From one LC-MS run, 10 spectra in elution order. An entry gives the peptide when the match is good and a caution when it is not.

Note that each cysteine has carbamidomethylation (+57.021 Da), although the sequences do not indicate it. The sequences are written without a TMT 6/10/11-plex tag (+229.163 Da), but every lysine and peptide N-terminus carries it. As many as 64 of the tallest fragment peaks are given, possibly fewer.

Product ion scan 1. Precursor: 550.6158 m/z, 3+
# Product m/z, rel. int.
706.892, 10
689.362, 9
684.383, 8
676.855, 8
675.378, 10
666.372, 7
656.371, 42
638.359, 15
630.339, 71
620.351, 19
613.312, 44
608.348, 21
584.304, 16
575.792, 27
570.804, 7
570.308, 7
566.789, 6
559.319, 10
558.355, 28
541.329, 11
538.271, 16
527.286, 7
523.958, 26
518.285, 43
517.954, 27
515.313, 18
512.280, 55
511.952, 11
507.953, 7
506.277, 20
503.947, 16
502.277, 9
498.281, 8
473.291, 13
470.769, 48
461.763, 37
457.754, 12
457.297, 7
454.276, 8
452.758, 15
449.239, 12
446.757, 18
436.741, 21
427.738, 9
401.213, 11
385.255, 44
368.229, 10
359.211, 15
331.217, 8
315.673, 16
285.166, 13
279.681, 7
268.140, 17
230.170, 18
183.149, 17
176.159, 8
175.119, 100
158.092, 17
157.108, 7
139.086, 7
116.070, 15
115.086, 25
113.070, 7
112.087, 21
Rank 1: ERDQRPSS[+79.9663]PIR (98%)
Modified residues: phosphorylation on S8
Chemical formula: C62[13C]4H114N22[15N]O24P
Calculated monoisotopic mass: 1648.8249 Da
Cleavages seen: 7 of 10
Fragment ions: {"imm(R-NH3)": 112.09, "y1-H2O": 157.11, "y1-NH3": 158.09, "y1": 175.12, "cleaved tag": 230.17, "QR internal": 285.17, "b3^2": 315.67, "a1": 331.22, "b1": 359.21, "y3-NH3": 368.23, "y3": 385.26, "b5-NH3^2": 449.24, "y4-H3PO4": 454.28, "b5^2": 457.75, "y8-H3PO4^2": 461.76, "b2-NH3": 498.28, "b6^2": 506.28, "b2": 515.31, "precursor-H3PO4^3": 517.95, "precursor-H3PO4^3 13C": 518.29, "b8-H3PO4^2": 584.30, "b3-NH3": 613.31, "b3": 630.34, "y6-H3PO4": 638.36}

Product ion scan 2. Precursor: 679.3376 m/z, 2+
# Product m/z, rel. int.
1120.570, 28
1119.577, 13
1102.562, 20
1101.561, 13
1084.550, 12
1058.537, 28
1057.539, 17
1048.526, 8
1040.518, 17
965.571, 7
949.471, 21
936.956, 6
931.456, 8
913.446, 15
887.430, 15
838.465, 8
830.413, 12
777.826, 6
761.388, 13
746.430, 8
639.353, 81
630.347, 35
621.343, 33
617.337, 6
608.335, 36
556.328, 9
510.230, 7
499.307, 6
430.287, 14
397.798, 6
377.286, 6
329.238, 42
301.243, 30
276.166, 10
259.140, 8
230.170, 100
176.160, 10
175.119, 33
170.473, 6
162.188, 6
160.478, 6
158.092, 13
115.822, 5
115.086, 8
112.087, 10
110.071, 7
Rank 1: VTS[+79.9663]TQQQTR (98%)
Modified residues: phosphorylation on S3
Chemical formula: C49[13C]4H94N16[15N]O22P
Calculated monoisotopic mass: 1356.6601 Da
Cleavages seen: 5 of 8
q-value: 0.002
Fragment ions: {"imm(R-NH3)": 112.09, "y1-NH3": 158.09, "y1": 175.12, "cleaved tag": 230.17, "y2-NH3": 259.14, "y2": 276.17, "a1": 301.24, "b1": 329.24, "b2": 430.29, "b3-H3PO4": 499.31, "precursor-H3PO4^2": 630.35, "y6": 761.39, "y7-H3PO4": 830.41, "y8-H3PO4": 931.46}

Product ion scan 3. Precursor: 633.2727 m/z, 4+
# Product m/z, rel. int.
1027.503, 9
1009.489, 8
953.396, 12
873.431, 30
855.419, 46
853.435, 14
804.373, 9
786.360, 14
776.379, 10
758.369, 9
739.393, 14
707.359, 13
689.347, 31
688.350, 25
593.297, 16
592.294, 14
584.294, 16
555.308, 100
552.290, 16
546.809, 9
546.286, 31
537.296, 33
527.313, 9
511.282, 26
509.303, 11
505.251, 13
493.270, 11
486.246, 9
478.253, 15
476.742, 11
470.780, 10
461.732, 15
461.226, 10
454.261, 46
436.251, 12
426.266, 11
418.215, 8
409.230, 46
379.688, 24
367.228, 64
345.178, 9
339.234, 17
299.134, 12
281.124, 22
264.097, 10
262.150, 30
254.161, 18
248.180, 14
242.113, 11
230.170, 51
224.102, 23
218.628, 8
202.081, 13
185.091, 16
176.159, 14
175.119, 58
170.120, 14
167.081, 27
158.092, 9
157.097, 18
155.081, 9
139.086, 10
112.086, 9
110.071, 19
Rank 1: HSTPSNS[+79.9663]SNPSGPPSPNS[+79.9663]PHR (80%) / HSTPSNSS[+79.9663]NPSGPPSPNS[+79.9663]PHR (10%)
The doubt is over which residue is modified.
Fragment ions (top candidate): {"imm(H)": 110.07, "imm(R-NH3)": 112.09, "GP internal": 155.08, "PS-CO internal": 157.10, "y1-NH3": 158.09, "PS-H2O internal": 167.08, "y1": 175.12, "PS internal": 185.09, "SN internal": 202.08, "b2-H2O^2": 218.63, "PSG-H2O internal": 224.10, "cleaved tag": 230.17, "PSG internal": 242.11, "PSN-H2O internal": 281.12, "PSN internal": 299.13, "a1": 339.23, "y6-H3PO4^2": 345.18, "b1": 367.23, "y3": 409.23, "b6-H2O^2": 418.22, "a2": 426.27, "b2-H2O": 436.25, "b2": 454.26, "b7-H3PO4^2": 461.73, "y4-H3PO4": 478.25, "b8-H3PO4^2": 505.25, "a3": 527.31, "b3-H2O": 537.30, "b3": 555.31, "y5-H3PO4": 592.29, "y6-H3PO4": 689.35, "b5": 739.39, "y7-H3PO4": 776.38, "b6": 853.44, "y8-H3PO4": 873.43, "y8-H2O": 953.40, "b8-H3PO4": 1009.49, "y10-H3PO4": 1027.50}

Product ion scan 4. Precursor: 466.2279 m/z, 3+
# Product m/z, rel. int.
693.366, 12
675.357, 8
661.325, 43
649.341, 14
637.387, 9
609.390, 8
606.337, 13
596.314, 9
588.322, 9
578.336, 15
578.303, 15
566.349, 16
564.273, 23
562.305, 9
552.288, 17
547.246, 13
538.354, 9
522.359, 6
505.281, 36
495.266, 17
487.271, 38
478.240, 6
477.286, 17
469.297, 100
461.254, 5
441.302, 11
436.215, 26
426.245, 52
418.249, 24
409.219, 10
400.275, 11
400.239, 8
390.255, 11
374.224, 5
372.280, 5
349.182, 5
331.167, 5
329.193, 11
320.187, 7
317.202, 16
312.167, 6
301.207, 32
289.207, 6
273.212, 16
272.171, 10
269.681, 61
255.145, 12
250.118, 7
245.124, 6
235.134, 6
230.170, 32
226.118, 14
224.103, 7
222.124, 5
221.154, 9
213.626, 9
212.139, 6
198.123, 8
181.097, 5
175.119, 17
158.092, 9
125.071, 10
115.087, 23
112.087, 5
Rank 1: STSTPTS[+79.9663]PGPR (95%)
Modified residues: phosphorylation on S7
Chemical formula: C52[13C]4H95N15[15N]O23P
Calculated monoisotopic mass: 1395.6598 Da
Cleavages seen: 7 of 10
Fragment ions: {"imm(R-NH3)": 112.09, "y1-NH3": 158.09, "y1": 175.12, "y4^2": 213.63, "cleaved tag": 230.17, "y2-NH3": 255.15, "y2": 272.17, "a1": 289.21, "y3-NH3": 312.17, "b1": 317.20, "y3": 329.19, "a2": 390.26, "b2-H2O": 400.24, "y4-NH3": 409.22, "b2": 418.25, "y4": 426.25, "a3": 477.29, "b3-H2O": 487.27, "y5-H3PO4": 495.27, "b3": 505.28, "b4-H2O": 588.32, "y6-H3PO4": 596.31, "y7-H3PO4": 693.37}

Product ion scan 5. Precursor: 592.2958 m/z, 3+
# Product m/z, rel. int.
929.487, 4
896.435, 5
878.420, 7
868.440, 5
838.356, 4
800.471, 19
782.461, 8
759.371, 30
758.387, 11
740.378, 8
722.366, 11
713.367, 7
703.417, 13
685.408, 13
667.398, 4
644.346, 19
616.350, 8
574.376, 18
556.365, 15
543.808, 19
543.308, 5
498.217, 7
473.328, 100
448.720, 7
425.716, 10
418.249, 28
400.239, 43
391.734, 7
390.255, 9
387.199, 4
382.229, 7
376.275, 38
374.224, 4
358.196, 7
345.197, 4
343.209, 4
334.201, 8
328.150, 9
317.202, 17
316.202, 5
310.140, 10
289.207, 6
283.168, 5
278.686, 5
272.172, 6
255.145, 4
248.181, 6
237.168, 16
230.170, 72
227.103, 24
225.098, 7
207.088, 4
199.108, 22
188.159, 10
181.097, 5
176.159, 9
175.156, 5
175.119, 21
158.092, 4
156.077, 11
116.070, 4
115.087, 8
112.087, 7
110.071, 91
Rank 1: STPENHPET[+79.9663]PK (85%) / ST[+79.9663]PENHPETPK (15%)
The doubt is over which residue is modified.
Modified residues: phosphorylation on T9
Chemical formula: C68[13C]8H122N17[15N]2O27P
Calculated monoisotopic mass: 1773.8704 Da
Cleavages seen: 6 of 10
Fragment ions (top candidate): {"imm(H)": 110.07, "TP-H2O internal": 181.10, "TP internal": 199.11, "PE internal": 227.10, "cleaved tag": 230.17, "y2^2": 237.17, "y3-H3PO4^2": 278.69, "a1": 289.21, "TPE-H2O internal": 310.14, "b1": 317.20, "TPE internal": 328.15, "y4-H3PO4^2": 343.21, "y1": 376.28, "a2": 390.26, "y5-H3PO4^2": 391.73, "b2-H2O": 400.24, "b2": 418.25, "y2": 473.33, "y3-H3PO4": 556.37, "a4": 616.35, "b4": 644.35, "y4-H3PO4": 685.41, "b5-H2O": 740.38, "b5": 758.39, "y5-H3PO4": 782.46, "b6-NH3": 878.42}

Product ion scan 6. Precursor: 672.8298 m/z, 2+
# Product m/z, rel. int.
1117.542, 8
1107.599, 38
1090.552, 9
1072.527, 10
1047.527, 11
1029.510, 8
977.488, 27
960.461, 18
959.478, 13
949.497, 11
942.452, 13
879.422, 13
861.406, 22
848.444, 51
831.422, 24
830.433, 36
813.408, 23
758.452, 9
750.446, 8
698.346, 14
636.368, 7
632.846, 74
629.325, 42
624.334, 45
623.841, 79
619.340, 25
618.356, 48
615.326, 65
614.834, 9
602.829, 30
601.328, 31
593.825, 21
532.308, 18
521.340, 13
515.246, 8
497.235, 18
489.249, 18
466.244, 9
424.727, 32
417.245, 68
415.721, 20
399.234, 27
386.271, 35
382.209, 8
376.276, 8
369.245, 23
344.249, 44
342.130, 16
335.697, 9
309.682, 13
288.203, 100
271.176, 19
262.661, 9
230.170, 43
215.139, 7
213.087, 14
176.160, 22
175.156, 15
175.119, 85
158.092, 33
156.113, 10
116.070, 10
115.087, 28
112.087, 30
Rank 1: RYS[+79.9663]PDELR (99%)
Modified residues: phosphorylation on S3
Chemical formula: C52[13C]4H91N15[15N]O20P
Calculated monoisotopic mass: 1343.6438 Da
Cleavages seen: 5 of 7
Fragment ions: {"imm(R-NH3)": 112.09, "y1-NH3": 158.09, "y1": 175.12, "PD internal": 213.09, "cleaved tag": 230.17, "y2-NH3": 271.18, "y2": 288.20, "PDE internal": 342.13, "b1": 386.27, "y3-H2O": 399.23, "b5-H3PO4^2": 415.72, "y3": 417.25, "y4-NH3": 515.25, "a2": 521.34, "b2-NH3": 532.31, "b3-H3PO4": 618.36, "precursor-H3PO4^2": 623.84, "y5": 629.33, "y6-H3PO4": 698.35, "b5-H3PO4": 830.43, "y7-H3PO4": 861.41, "b6-H3PO4": 959.48}

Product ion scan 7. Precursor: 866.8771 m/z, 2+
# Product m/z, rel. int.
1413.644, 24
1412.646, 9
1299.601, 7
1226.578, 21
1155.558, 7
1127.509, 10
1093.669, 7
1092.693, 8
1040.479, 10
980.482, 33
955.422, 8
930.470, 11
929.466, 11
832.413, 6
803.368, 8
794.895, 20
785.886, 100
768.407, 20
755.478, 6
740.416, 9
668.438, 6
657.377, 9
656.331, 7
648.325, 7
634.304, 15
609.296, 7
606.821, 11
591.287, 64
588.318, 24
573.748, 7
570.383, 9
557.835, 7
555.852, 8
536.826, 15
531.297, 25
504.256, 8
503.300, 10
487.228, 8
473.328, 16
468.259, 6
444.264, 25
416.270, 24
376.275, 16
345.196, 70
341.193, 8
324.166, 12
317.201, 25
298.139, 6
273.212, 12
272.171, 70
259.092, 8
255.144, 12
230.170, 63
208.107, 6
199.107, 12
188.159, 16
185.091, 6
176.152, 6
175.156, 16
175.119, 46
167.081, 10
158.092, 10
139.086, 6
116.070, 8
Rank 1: DVSGPM[+15.9949]PDSYS[+79.9663]PR (99%)
Modified residues: oxidation on M6 and phosphorylation on S11
Chemical formula: C67[13C]4H111N17[15N]O28PS
Calculated monoisotopic mass: 1731.7378 Da
Cleavages seen: 8 of 12
Fragment ions: {"y1-NH3": 158.09, "y1": 175.12, "cleaved tag": 230.17, "y2-NH3": 255.14, "y2": 272.17, "a1": 317.20, "y3-H3PO4": 341.19, "b1": 345.20, "a2": 416.27, "b2": 444.26, "a3": 503.30, "y4-H3PO4": 504.26, "b3": 531.30, "b4": 588.32, "y5-H3PO4": 591.29, "b6-CH4SO": 768.41, "y7-H3PO4": 803.37, "b6": 832.41, "b7": 929.47, "b7 13C": 930.47, "b8-CH4SO": 980.48}

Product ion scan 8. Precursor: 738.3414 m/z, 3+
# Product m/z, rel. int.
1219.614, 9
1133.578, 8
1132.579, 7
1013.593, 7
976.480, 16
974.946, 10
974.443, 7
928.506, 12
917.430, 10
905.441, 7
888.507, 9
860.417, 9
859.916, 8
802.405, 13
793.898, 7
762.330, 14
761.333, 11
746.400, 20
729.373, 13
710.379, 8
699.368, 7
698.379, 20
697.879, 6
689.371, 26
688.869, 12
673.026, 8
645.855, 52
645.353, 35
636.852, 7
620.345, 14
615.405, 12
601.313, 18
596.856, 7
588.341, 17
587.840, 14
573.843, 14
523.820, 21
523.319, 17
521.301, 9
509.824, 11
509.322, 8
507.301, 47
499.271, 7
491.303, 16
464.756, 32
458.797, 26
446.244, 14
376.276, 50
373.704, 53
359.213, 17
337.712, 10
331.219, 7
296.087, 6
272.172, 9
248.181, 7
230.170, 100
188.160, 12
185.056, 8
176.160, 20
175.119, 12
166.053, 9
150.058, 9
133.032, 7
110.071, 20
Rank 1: RASSDLS[+79.9663]IASS[+79.9663]EEDK (50%) / RASSDLS[+79.9663]IAS[+79.9663]SEEDK (45%)
The doubt is over which residue is modified.
Fragment ions (top candidate): {"cleaved tag": 230.17, "b5^2": 373.70, "y1": 376.28, "b7-H3PO4^2": 464.76, "y2": 491.30, "b8-H3PO4^2": 521.30, "y3": 620.35, "b5-NH3": 729.37, "b5": 746.40, "y6-H3PO4": 905.44, "b7-H3PO4": 928.51, "y7-H3PO4": 976.48}

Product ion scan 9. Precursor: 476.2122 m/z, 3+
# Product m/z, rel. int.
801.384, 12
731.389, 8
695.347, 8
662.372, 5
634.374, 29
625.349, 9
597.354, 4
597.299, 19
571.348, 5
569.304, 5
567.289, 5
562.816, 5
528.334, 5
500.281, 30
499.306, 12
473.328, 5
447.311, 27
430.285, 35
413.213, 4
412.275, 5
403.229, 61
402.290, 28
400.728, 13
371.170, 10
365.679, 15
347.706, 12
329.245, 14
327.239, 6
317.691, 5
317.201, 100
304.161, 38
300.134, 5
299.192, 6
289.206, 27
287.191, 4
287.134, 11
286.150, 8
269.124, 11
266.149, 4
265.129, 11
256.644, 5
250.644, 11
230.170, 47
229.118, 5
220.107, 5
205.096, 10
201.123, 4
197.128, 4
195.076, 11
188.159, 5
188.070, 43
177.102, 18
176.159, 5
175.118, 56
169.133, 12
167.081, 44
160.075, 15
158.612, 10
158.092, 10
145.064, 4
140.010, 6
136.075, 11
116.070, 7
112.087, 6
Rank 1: SLS[+79.9663]YS[+79.9663]PVER (90%) / SLSY[+79.9663]S[+79.9663]PVER (5%)
The doubt is over which residue is modified.
Modified residues: phosphorylation on S3 and phosphorylation on S5
Chemical formula: C53[13C]4H94N13[15N]O24P2
Calculated monoisotopic mass: 1425.6145 Da
Cleavages seen: 6 of 8
Fragment ions (top candidate): {"imm(R-NH3)": 112.09, "imm(Y)": 136.08, "y1-NH3": 158.09, "PV-CO internal": 169.13, "y1": 175.12, "PV internal": 197.13, "VE-CO internal": 201.12, "VE internal": 229.12, "cleaved tag": 230.17, "y4^2": 250.64, "y2-H2O": 286.15, "y2-NH3": 287.13, "a1": 289.21, "y2": 304.16, "b1": 317.20, "a2": 402.29, "y3": 403.23, "b2-H2O": 412.28, "b2": 430.29, "b3-H3PO4": 499.31, "y4": 500.28, "y5-H3PO4": 569.30, "b4-H3PO4": 662.37}

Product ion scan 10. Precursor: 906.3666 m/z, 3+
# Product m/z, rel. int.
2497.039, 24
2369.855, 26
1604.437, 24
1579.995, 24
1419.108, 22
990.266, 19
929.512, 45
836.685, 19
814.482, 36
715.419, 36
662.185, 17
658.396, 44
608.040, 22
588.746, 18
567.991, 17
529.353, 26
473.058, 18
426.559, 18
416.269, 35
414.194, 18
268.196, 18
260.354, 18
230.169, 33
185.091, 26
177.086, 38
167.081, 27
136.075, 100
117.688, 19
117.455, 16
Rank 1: SVIEGVDEDS[+79.9663]DISDDEPS[+79.9663]VYSA (40%) / SVIEGVDEDSDIS[+79.9663]DDEPS[+79.9663]VYSA (25%) / SVIEGVDEDS[+79.9663]DIS[+79.9663]DDEPSVYSA (10%) / SVIEGVDEDSDISDDEPS[+79.9663]VY[+79.9663]SA (10%)
The doubt is over which residue is modified.
Fragment ions (top candidate): {"imm(Y)": 136.08, "y2": 177.09, "cleaved tag": 230.17, "b2": 416.27, "b3": 529.35, "b4": 658.40, "b5": 715.42, "b6": 814.48, "b7": 929.51}

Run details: Sampled organism(s): Homo sapiens. Tryptic phosphopeptides enriched by Fe(III)-IMAC, TMT 10-plex labeled, mixed, high pH C18 fractionated; nano LC-MS/MS on Q Exactive, MS2-based TMT quantitation. Sample details: material: biliary tract cancer cells; strain: KKU-100; time: 30 min; extract: Fe(III)-IMAC phosphopeptide enrichment. Cleavage enzyme: trypsin. Acquired on Q Exactive.